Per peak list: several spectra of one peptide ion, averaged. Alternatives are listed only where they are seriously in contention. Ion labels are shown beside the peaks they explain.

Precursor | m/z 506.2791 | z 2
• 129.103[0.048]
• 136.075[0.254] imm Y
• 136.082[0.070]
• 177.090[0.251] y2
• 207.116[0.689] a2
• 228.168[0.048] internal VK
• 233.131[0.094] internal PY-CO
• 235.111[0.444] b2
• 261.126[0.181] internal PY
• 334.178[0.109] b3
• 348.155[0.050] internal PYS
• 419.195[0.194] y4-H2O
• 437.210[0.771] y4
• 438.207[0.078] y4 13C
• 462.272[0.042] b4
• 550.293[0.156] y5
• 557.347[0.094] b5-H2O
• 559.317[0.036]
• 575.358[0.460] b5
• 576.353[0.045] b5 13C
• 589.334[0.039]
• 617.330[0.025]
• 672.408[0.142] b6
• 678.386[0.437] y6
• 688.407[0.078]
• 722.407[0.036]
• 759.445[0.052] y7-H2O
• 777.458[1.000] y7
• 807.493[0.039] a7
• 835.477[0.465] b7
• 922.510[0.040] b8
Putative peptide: AYVKIPYSA, 0.99
Modifications: none | Monoisotopic mass: 1010.5437 Da | Bonds covered: 7 of 8

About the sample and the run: Source organism: Zea mays. These are CID spectra.